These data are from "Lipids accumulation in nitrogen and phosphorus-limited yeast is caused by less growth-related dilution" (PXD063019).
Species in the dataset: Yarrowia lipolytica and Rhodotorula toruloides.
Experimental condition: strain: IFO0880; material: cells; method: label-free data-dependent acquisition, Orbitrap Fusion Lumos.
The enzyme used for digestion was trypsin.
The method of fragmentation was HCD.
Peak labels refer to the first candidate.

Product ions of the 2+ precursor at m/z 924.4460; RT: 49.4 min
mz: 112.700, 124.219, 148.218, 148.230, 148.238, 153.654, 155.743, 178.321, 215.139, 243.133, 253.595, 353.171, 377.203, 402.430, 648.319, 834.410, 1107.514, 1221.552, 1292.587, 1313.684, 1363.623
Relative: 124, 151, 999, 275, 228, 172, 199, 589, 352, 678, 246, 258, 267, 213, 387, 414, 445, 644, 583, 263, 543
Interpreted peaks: 377.203 y3 +TEK, 648.319 y6 +AAE, 834.410 y8 +SV, 1107.514 y11 +SAD, 1221.552 y12 +N, 1292.587 y13 +A, 1363.623 y14 +A, 243.133 b2 +EL, 215.139 a2
Leading candidate: ELIEAANSADSVAAETEK
Estimated probability: 0.90
Runners-up: none found
Mods: none
Elemental formula: C76H126N20O33
Monoisotopic mass: 1846.8796 Da
Precursor mass error: -1.2 ppm
Measured neutral mass: 1846.877 Da
Stretches of unproven order: E1-L2, I3-E4, S8-D10, S11-V12, A13-E15, T16-K18